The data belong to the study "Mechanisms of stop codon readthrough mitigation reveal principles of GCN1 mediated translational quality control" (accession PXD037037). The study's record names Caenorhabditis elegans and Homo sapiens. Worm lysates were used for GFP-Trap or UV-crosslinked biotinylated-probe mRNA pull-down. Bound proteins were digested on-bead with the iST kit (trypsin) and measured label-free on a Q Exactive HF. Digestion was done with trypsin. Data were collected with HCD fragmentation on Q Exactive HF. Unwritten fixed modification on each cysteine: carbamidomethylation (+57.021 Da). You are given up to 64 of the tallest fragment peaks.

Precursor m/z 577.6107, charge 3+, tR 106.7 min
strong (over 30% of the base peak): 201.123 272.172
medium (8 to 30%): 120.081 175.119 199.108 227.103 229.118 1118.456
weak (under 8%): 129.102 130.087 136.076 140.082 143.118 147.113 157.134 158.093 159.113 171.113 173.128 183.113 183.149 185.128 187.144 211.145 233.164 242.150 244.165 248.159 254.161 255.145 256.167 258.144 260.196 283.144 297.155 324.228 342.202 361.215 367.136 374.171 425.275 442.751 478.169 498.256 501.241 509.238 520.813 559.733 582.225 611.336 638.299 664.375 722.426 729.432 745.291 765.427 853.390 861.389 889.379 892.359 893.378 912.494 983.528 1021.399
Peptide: DLIPEFYSQHGGDPR (0.99)
Mods: none
Chemical formula: C77H111N21O25
Precursor error: +2.5 ppm
Explained intensity: 72%
Cleavages seen: 7 of 14
Protein match: RRM domain-containing protein (hrpu-2, G4SPY0)
Residues: 35-49
Organism: Caenorhabditis elegans
Residues the ladder does not order: D1-L2, P4-Y7, S8-Q9, G11-D13
Ion assignments: y(1) = 175.119 | y(2) = 272.172 | y(5) = 501.241 | y(6) = 638.299 | y(8) = 853.390 | b(2) = 229.118 | b(3) = 342.202 | y(1)-NH3 = 158.093 | y(2)-H2O = 254.161 | y(2)-NH3 = 255.145 | a(2) = 201.123 | internal IP-CO = 183.149 | internal PE-CO = 199.108 | internal IP = 211.145 | internal PE = 227.103 | internal LIP = 324.228 | internal HGGD = 367.136 | internal PEF = 374.171 | immonium F = 120.081 | immonium Y = 136.076